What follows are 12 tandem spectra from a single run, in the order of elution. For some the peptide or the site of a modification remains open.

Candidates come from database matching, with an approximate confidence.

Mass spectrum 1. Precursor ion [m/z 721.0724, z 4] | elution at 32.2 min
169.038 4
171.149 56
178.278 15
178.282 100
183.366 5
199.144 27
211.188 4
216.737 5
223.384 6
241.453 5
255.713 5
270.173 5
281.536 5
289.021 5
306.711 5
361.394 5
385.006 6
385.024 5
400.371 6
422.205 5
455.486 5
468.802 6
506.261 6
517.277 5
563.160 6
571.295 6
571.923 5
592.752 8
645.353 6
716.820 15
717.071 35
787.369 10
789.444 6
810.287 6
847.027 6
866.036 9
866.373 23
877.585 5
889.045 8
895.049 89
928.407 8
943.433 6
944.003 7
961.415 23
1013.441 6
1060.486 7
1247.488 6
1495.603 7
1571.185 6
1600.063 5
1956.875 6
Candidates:
1. VVSGYTGGHTENPTYEEVC[+71.0371]SETTGHR (confidence 90%)
Source protein: Peptide methionine sulfoxide reductase MsrA (msrA, P54154); Observed mass: 2880.260 Da
Fragment matches:
mz,ion
571.30,y5
787.37,y7
961.42,y8
1060.49,y9
847.03,y22^3+
866.04,y23^3+
895.05,y24^3+
199.14,b2
506.26,b5
171.15,a2
716.82,precursor-17^4+
717.07,precursor-17^4+ isotope
866.37,y23^3+ isotope

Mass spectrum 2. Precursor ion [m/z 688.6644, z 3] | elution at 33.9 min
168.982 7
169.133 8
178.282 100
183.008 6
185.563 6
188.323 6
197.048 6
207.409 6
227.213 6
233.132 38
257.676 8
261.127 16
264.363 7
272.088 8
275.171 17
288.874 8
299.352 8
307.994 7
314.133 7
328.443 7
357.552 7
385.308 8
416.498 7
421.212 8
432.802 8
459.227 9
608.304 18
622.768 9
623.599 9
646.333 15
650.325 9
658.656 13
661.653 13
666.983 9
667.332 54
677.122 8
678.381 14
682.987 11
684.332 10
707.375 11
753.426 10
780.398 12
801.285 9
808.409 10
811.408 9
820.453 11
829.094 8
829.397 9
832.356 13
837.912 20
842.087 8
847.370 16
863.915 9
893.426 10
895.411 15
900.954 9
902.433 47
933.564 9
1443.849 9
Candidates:
1. M[Oxidation]LEDEKPTHM[Oxidation]LVAFDAGK (confidence 90%)
Chemical formula: C89H142N22O30S2; Matched intensity: 35%; Bond coverage: 6 of 17; Source protein: DNA polymerase I (polA, O34996); Observed mass: 2062.971 Da
Fragment matches:
mz,ion
275.17,y3
608.30,y6
707.38,y7
820.45,y8
780.40,y14^2+
902.43,y16^2+
261.13,b2
622.77,b10^2+
895.41,b15^2+
893.43,y16-18^2+
233.13,a2
667.33,precursor-64^3+
682.99,precursor-17^3+

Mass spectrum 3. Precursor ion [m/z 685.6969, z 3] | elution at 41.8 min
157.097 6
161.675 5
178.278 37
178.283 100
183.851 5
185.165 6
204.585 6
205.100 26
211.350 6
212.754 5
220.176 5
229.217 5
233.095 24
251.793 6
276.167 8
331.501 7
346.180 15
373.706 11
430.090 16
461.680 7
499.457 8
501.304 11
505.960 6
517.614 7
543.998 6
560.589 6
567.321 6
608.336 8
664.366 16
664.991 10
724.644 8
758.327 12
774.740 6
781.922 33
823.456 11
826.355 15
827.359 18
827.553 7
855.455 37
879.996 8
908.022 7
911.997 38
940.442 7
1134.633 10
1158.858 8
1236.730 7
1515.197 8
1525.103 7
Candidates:
1. TMLFGPM[Oxidation]KPVGLEHPVTGK (confidence 90%)
Chemical formula: C93H151N23O25S2; Matched intensity: 37%; Bond coverage: 5 of 18; Source protein: Methylenetetrahydrofolate--tRNA-(uracil-5-)-methyltransferase TrmFO (trmFO, P39815); Observed mass: 2054.069 Da
Fragment matches:
mz,ion
501.30,y5
567.32,y11^2+
781.92,y15^2+
855.46,y16^2+
912.00,y17^2+
608.34,y17^3+
233.10,b2
346.18,b3
823.46,y16-64^2+
880.00,y17-64^2+
205.10,a2
664.37,precursor-64^3+

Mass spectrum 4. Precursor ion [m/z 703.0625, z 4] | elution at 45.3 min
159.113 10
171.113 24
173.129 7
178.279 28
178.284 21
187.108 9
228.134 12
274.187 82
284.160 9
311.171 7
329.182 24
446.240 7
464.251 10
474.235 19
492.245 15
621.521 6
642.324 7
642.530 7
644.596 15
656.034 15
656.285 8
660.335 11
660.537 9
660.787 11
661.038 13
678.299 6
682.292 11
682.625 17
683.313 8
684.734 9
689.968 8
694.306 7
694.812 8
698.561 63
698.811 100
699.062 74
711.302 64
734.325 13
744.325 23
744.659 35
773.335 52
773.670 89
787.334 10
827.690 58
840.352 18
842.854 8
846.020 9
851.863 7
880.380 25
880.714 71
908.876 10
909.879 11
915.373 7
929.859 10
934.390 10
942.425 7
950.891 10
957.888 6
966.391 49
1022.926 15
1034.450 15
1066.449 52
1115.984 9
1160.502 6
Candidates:
1. GLGTYSVSIDDQAM[+15.9949]EHFAHGC[+71.0371]GGDVR (confidence 90%)
Source protein: Replication-associated recombination protein A (rarA, O34528); Observed mass: 2808.221 Da
Fragment matches:
mz,ion
274.19,y2
446.24,y4
734.33,y7
942.43,y9
678.30,y12^2+
787.33,y14^2+
908.88,y16^2+
966.39,y17^2+
644.60,y17^3+
1022.93,y18^2+
682.29,y18^3+
1066.45,y19^2+
711.30,y19^3+
1115.98,y20^2+
744.33,y20^3+
773.34,y21^3+
827.69,y22^3+
880.38,y24^3+
660.54,y24^4+
171.11,b2
228.13,b3
329.18,b4
492.25,b5
846.02,b24^3+
842.85,y15-17^2+
934.39,y17-64^2+
1034.45,y19-64^2+
311.17,b4-18
474.24,b5-18
660.34,b7-18
464.25,a5
698.56,precursor-18^4+
698.81,precursor-17^4+
159.11,int SV-28
187.11,int SV
660.79,y24^4+ isotope
661.04,y24^4+ 2nd isotope
682.63,y18^3+ isotope
699.06,precursor-17^4+ isotope
744.66,y20^3+ isotope
773.67,y21^3+ isotope
880.71,y24^3+ isotope

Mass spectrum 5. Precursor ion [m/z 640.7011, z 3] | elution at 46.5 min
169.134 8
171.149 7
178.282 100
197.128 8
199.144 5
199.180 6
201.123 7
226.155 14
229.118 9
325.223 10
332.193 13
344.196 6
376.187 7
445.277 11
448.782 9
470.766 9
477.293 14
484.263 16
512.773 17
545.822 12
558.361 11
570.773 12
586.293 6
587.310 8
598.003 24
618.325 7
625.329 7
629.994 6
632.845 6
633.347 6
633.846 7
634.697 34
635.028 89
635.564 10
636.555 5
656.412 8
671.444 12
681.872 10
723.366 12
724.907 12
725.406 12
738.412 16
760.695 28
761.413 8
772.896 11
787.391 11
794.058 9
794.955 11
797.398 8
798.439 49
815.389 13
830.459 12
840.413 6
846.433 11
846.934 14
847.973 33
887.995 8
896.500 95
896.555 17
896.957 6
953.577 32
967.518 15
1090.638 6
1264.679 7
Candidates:
1. KPVFAIC[+71.0371]HGPQLLINAK (confidence 90%)
Source protein: General stress protein 18 (yfkM, P80876); Observed mass: 1919.081 Da
Fragment matches:
mz,ion
332.19,y3
445.28,y4
558.36,y5
671.44,y6
896.56,y8
448.78,y8^2+
953.58,y9
477.29,y9^2+
1090.64,y10
545.82,y10^2+
1264.68,y11
632.85,y11^2+
724.91,y13^2+
798.44,y14^2+
847.97,y15^2+
896.50,y16^2+
598.00,y16^3+
226.16,b2
325.22,b3
656.41,b6
830.46,b7
967.52,b8
484.26,b8^2+
512.77,b9^2+
625.33,b11^2+
681.87,b12^2+
738.41,b13^2+
794.96,b14^2+
201.12,y2-17
888.00,y16-17^2+
634.70,precursor-18^3+
635.03,precursor-17^3+
169.13,int PV-28
197.13,int PV
344.20,int PVF
633.35,y11^2+ isotope
633.85,y11^2+ 2nd isotope
725.41,y13^2+ isotope

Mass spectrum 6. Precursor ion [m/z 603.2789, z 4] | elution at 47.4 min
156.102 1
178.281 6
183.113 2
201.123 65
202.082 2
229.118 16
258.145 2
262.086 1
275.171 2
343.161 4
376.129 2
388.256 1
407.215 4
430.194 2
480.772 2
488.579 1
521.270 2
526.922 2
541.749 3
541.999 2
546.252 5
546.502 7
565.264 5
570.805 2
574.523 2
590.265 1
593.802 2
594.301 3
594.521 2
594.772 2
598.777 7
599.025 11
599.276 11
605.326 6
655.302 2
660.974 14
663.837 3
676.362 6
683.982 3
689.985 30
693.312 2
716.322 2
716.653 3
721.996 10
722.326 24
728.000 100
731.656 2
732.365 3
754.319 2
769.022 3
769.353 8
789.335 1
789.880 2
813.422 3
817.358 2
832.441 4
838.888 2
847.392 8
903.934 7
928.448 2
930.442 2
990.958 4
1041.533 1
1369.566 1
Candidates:
1. DINSC[+71.0371]IDDHGEVLDHASETLR (confidence 90%)
Source protein: Putative endonuclease MutS2 (mutSB, P94545); Observed mass: 2409.086 Da
Fragment matches:
mz,ion
605.33,y5
676.36,y6
813.42,y7
407.22,y7^2+
928.45,y8
1041.53,y9
521.27,y9^2+
570.81,y10^2+
663.84,y12^2+
732.37,y13^2+
488.58,y13^3+
789.88,y14^2+
526.92,y14^3+
847.39,y15^2+
565.26,y15^3+
903.93,y16^2+
990.96,y17^2+
660.97,y17^3+
689.99,y18^3+
728.00,y19^3+
546.25,y19^4+
574.52,y20^4+
229.12,b2
343.16,b3
430.19,b4
1369.57,b12
201.12,a2
598.78,precursor-18^4+
599.03,precursor-17^4+
202.08,int NS
262.09,int SC[+71.0371]
376.13,int NSC[+71.0371]
546.50,y19^4+ isotope
599.28,precursor-17^4+ isotope

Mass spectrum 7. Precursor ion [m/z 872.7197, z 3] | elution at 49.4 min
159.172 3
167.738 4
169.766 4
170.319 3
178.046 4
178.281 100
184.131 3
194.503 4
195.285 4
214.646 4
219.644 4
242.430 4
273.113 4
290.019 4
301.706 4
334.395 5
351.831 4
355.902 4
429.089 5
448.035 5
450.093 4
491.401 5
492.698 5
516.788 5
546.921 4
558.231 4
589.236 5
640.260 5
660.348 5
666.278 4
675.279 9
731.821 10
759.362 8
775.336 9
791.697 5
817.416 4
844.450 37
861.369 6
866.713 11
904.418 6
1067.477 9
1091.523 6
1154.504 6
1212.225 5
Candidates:
1. DENEGQHMVHTALSYDEGPIAM[Oxidation]R (confidence 90%)
Chemical formula: C108H166N32O40S2; Matched intensity: 21%; Bond coverage: 6 of 22; Source protein: 1-deoxy-D-xylulose-5-phosphate synthase (dxs, P54523); Observed mass: 2615.137 Da
Fragment matches:
mz,ion
660.35,y6
904.42,y8
1067.48,y9
1154.50,y10
589.24,b10^2+
675.28,b12^2+
731.82,b13^2+
775.34,b14^2+
666.28,b12-18^2+
866.71,precursor-18^3+

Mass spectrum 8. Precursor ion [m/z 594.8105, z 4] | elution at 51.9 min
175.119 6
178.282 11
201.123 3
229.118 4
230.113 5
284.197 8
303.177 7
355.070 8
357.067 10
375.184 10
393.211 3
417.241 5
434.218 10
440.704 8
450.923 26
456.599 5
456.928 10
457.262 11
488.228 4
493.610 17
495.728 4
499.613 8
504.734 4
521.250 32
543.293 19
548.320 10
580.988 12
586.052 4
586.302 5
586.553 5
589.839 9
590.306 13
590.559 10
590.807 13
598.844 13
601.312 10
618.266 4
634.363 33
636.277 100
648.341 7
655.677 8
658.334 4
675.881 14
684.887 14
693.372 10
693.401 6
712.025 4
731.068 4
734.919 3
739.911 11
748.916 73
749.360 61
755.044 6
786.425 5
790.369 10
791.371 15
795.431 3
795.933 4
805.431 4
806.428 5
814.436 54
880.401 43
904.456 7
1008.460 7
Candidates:
1. KC[+71.0371]NALGKPVITATQMLDSMQR (confidence 90%)
Source protein: Pyruvate kinase (pyk, P80885); Observed mass: 2375.213 Da
Fragment matches:
mz,ion
175.12,y1
303.18,y2
434.22,y3
521.25,y4
636.28,y5
749.36,y6
375.18,y6^2+
880.40,y7
440.70,y7^2+
1008.46,y8
504.73,y8^2+
488.23,b4
601.31,b5
658.33,b6
786.43,b7
548.32,b10^2+
598.84,b11^2+
634.36,b12^2+
684.89,b13^2+
456.93,b13^3+
748.92,b14^2+
499.61,b14^3+
814.44,b15^2+
543.29,b15^3+
580.99,b16^3+
648.34,b18^3+
618.27,y5-18
495.73,y8-18^2+
589.84,b11-18^2+
675.88,b13-18^2+
739.91,b14-18^2+
805.43,b15-18^2+
590.31,precursor-18^4+
590.56,precursor-17^4+
201.12,int LD-28
229.12,int LD
230.11,int TQ
457.26,b13^3+ isotope
590.81,precursor-17^4+ isotope

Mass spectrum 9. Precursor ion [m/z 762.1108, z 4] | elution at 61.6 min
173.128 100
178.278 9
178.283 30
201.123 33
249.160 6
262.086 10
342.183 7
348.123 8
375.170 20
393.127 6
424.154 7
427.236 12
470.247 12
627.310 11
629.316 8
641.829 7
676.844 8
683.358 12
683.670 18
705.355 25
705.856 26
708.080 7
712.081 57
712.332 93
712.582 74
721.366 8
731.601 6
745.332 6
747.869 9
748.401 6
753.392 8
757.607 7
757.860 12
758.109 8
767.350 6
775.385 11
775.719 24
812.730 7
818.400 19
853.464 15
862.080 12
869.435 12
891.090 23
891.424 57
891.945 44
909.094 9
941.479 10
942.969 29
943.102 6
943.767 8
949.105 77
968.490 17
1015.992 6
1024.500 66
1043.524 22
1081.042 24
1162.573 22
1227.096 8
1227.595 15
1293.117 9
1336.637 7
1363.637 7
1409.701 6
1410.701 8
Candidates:
1. SIC[+71.0371]SMEYIYFSRPDSNIDGINVHSAR (confidence 90%)
Source protein: Amidophosphoribosyltransferase (purF, P00497); Observed mass: 3044.414 Da
Fragment matches:
mz,ion
470.25,y4
683.36,y6
342.18,y6^2+
853.46,y8
427.24,y8^2+
968.49,y9
641.83,y12^2+
747.87,y14^2+
869.44,y16^2+
942.97,y17^2+
1024.50,y18^2+
1081.04,y19^2+
1162.57,y20^2+
775.39,y20^3+
1227.10,y21^2+
818.40,y21^3+
862.08,y22^3+
891.09,y23^3+
949.11,y24^3+
712.08,y24^4+
201.12,b2
375.17,b3
1015.99,y18-17^2+
767.35,b12-18^2+
173.13,a2
757.61,precursor-18^4+
757.86,precursor-17^4+
262.09,int C[+71.0371]S
348.12,int SME
393.13,int C[+71.0371]SM
424.15,int MEY
712.33,y24^4+ isotope
712.58,y24^4+ 2nd isotope
758.11,precursor-17^4+ isotope
775.72,y20^3+ isotope
891.42,y23^3+ isotope
1227.60,y21^2+ isotope

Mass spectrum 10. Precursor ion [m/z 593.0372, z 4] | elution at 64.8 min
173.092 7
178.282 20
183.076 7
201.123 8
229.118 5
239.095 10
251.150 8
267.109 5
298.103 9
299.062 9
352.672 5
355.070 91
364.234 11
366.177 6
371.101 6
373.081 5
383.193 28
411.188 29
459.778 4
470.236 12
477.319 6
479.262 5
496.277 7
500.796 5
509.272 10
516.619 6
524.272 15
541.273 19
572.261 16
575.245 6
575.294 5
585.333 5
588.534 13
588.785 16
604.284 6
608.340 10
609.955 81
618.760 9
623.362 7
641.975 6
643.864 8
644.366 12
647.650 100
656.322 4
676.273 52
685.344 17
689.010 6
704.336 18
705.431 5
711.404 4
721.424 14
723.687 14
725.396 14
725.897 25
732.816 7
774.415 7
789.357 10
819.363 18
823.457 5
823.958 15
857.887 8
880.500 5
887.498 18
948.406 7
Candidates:
1. EADLILHLIDSSNEDYAGHEK (confidence 99%)
Chemical formula: C102H157N27O38; Matched intensity: 61%; Bond coverage: 15 of 20; Source protein: GTPase HflX (hflX, P94478); Observed mass: 2368.120 Da
Fragment matches:
mz,ion
470.24,y4
541.27,y5
704.34,y6
352.67,y6^2+
819.36,y7
948.41,y8
575.25,y10^2+
618.76,y11^2+
676.27,y12^2+
732.82,y13^2+
789.36,y14^2+
857.89,y15^2+
572.26,y15^3+
609.96,y16^3+
647.65,y17^3+
685.34,y18^3+
723.69,y19^3+
183.08,b2-18
298.10,b3-18
411.19,b4-18
524.27,b5-18
774.42,b7-18
887.50,b8-18
500.80,b9-18^2+
173.09,a2
588.53,precursor-18^4+
588.79,precursor-17^4+
201.12,int DL-28
229.12,int DL
251.15,int LH
267.11,int HE
364.23,int ILH
477.32,int LILH
479.26,int HLID

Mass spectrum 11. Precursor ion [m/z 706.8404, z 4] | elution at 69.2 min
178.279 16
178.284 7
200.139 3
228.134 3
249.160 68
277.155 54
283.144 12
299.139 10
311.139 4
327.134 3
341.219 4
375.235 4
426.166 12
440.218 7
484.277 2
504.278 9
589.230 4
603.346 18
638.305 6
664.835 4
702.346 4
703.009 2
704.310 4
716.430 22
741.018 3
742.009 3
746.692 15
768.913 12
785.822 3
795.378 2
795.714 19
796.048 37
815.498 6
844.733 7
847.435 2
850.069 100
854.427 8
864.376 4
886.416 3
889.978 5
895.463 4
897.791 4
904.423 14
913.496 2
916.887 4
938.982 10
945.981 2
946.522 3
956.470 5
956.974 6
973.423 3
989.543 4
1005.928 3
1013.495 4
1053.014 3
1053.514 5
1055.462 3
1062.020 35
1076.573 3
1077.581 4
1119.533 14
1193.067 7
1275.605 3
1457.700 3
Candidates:
1. IYYFDPNGFHIEHDSC[+71.0371]VIVETVR (confidence 90%)
Source protein: Stage 0 sporulation protein YaaT (yaaT, P37541); Observed mass: 2823.332 Da
Fragment matches:
mz,ion
375.24,y3
504.28,y4
603.35,y5
716.43,y6
815.50,y7
989.54,y8
1076.57,y9
664.84,y11^2+
1457.70,y12
854.43,y14^2+
956.47,y16^2+
1013.50,y17^2+
1062.02,y18^2+
1119.53,y19^2+
746.69,y19^3+
1193.07,y20^2+
795.71,y20^3+
850.07,y21^3+
904.42,y22^3+
277.16,b2
440.22,b3
1053.01,y18-18^2+
1053.51,y18-17^2+
249.16,a2
283.14,int YF-28
299.14,int YY-28
311.14,int YF
327.13,int YY
426.17,int YFD
589.23,int YYFD
796.05,y20^3+ isotope
956.97,y16^2+ isotope
1077.58,y9 isotope

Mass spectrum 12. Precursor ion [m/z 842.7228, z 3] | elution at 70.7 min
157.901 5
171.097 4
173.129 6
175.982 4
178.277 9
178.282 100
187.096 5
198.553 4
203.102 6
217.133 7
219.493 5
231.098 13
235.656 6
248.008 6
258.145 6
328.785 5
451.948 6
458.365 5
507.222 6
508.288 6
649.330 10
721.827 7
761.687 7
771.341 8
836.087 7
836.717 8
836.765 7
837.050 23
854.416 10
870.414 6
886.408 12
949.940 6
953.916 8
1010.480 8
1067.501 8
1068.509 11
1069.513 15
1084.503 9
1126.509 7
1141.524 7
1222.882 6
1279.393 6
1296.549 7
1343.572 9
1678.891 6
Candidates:
1. TEIPHAWTMM[Oxidation]EVDVTNM[Oxidation]VAYR (confidence 80%)
2. TEIPHAWTM[Oxidation]MEVDVTNM[Oxidation]VAYR (confidence 10%)
The site of the modification is ambiguous.
Source protein: Lipoamide acyltransferase component of branched-chain alpha-keto acid dehydrogenase complex (bfmBB, P37942); Observed mass: 2525.147 Da
Fragment matches for the first candidate:
mz,ion
508.29,y4
870.41,y7
1084.50,y9
231.10,b2
649.33,b6
1067.50,b9
1343.57,b11
721.83,b12^2+
203.10,a2
836.72,precursor-18^3+
837.05,precursor-17^3+

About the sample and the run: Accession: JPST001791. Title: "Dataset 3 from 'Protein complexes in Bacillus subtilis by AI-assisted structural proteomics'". The sample was prepared from Bacillus subtilis subsp. subtilis str. 168. In-cell crosslinking mass spectrometry with the cleavable crosslinker DSSO was used to map protein-protein interactions in Bacillus subtilis. For this dataset the soluble proteome of crosslinked cells was separated by protein size exclusion chromatography into pools, each digested, with crosslinked peptides enriched and fractionated by cation exchange and peptide size exclusion chromatography before LC-MS; results were used to validate AlphaFold-Multimer models. Sample details: strain: 168; material: cells, soluble proteome; treatment: in-cell crosslinking with DSSO; extract: crosslinked peptides enriched by cation exchange and size exclusion chromatography. Peptides were generated by digestion with trypsin. Instrument of acquisition: Orbitrap Fusion Lumos.